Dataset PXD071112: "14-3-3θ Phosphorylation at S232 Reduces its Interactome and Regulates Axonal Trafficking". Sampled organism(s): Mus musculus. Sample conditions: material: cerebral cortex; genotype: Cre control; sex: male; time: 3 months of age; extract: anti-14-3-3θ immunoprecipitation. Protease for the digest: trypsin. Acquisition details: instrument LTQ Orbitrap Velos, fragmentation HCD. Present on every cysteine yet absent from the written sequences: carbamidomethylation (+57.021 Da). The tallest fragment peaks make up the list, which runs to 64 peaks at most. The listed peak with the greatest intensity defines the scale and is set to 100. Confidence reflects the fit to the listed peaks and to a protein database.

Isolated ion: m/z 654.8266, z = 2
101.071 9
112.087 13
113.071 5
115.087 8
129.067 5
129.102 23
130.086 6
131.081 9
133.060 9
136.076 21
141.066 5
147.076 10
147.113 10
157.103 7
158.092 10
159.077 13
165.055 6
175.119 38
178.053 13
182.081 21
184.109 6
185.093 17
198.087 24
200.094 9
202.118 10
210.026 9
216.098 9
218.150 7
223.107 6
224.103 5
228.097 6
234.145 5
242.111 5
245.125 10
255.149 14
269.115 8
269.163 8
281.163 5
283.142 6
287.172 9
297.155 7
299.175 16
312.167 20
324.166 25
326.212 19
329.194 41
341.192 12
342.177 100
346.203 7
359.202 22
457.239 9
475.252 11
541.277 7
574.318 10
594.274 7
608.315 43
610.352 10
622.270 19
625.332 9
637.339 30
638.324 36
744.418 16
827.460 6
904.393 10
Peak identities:
- 147.113: y1
- 218.150: y2
- 346.203: y3
- 475.252: y4
- 574.318: y5
- 744.418: y7
- 159.077: b2
- 216.098: b3
- 129.102: y1-H2O
- 130.086: y1-NH3
- 457.239: y4-H2O
- 827.460: y8-CH4SO
- 141.066: b2-H2O
- 198.087: b3-H2O
- 131.081: a2
- 101.071: Q immonium
Interpretation: ASGTTM[+15.9949]GLVEQAK
Match probability: 0.90
Calculated mass: 1307.6391 Da | Precursor mass error: -0.4 ppm | Explained intensity: 19% | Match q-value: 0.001 | From protein: Calcium/calmodulin-dependent protein kinase type II subunit beta (Camk2b, P28652) | Location: 330-342 | Taxon: Mus musculus | Precursor neutral mass: 1307.639 Da | Order not shown by the fragments: A1-S2, T4-M6, G7-L8